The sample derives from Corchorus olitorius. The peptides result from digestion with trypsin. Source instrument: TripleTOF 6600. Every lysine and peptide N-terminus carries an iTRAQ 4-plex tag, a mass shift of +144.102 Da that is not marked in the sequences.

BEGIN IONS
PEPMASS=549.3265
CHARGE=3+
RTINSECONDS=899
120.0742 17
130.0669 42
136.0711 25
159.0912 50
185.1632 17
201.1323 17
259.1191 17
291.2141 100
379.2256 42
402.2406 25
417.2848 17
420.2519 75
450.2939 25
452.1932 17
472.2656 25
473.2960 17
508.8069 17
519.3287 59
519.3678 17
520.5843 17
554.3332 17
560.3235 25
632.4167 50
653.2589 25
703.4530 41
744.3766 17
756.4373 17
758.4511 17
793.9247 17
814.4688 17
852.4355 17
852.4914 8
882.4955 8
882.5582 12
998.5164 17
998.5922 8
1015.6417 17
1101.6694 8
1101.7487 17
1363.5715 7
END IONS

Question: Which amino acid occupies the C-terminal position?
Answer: Lysine (K).

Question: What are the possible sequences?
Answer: KPENWALVEK (confidence 99%)

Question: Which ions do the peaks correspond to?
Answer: immonium W at 159.09, y1 at 291.21, b4 2+ at 379.23, y2-H2O at 402.24, y2 at 420.25, b5 2+ at 472.27, y3 at 519.33, y4 at 632.42, y5 at 703.45

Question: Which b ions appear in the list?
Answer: b4 and b5.